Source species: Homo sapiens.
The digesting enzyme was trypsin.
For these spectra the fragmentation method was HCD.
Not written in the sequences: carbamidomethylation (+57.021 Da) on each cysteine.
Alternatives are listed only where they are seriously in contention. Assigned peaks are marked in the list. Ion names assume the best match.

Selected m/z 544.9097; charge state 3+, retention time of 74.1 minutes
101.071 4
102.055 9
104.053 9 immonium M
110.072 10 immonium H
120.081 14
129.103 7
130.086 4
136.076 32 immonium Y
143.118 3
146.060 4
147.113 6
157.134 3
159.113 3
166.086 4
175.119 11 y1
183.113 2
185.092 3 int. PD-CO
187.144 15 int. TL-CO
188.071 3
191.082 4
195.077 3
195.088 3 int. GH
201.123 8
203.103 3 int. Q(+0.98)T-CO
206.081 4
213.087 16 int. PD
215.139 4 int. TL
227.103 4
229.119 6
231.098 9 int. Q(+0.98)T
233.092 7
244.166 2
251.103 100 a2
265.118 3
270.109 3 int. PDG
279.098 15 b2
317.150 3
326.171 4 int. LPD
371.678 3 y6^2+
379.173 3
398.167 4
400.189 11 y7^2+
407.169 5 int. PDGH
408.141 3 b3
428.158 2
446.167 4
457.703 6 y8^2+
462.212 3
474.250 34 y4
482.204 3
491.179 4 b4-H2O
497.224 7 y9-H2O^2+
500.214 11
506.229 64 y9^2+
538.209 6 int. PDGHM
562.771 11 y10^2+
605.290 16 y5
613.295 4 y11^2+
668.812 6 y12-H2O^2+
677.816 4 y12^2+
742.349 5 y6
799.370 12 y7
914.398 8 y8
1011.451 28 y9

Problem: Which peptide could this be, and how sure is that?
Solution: DYQ(+0.98)TLPDGHMPAMR (almost certain, 99%)